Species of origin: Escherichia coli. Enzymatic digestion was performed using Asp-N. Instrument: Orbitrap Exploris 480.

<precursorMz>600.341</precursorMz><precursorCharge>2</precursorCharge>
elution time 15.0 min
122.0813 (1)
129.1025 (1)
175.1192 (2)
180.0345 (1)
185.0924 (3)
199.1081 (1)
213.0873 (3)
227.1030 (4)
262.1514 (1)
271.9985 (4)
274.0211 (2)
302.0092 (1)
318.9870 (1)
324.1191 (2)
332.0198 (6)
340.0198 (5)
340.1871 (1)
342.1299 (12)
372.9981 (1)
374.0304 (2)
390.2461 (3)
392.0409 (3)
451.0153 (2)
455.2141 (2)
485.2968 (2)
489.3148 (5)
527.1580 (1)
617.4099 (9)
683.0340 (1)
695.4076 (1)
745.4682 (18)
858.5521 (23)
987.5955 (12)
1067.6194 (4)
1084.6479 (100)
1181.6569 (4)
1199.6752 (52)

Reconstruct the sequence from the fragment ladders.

The precursor is at m/z 600.341, its charge is 2+, and its neutral mass is 1198.667 Da.

For the y series, read from the C-terminus and start from water plus a proton (19.018):
y1 175.1192: +156.1014 = R
y2 262.1514: +87.0322 = S
y3 390.2461: +128.0947 = K
y4 489.3148: +99.0687 = V
y5 617.4099: +128.0951 = K
y6 745.4682: +128.0583 = Q
y7 858.5521: +113.0839 = L/I
y8 987.5955: +129.0434 = E
y9 1084.6479: +97.0524 = P
Step from the final y ion to the whole peptide (MH+): 115.03 = D

Starting from a proton (1.007), the b series reads from the N-terminus:
b2 213.0873: +212.0800 = a mass that would fit D + P
b3 342.1299: +129.0426 = E
b4 455.2141: +113.0842 = L/I

The assignment is DPEIQKVKSR, and calculation gives its mass as 1198.667 Da. The masses do not tell L from I, so that choice is not read from the ladders.

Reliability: high
Fragment assignments: y1 at 175.1192 | a2 at 185.0924 | internal PE-CO at 199.1081 | b2 at 213.0873 | internal PE at 227.1030 | y2 at 262.1514 | b3-H2O at 324.1191 | internal PEI at 340.1871 | b3 at 342.1299 | y3 at 390.2461 | b4 at 455.2141 | y8-H2O++ at 485.2968 | y4 at 489.3148 | y5 at 617.4099 | internal PEIQKV at 695.4076 | y6 at 745.4682 | y7 at 858.5521 | y8 at 987.5955 | y9-NH3 at 1067.6194 | y9 at 1084.6479 | prec at 1199.6752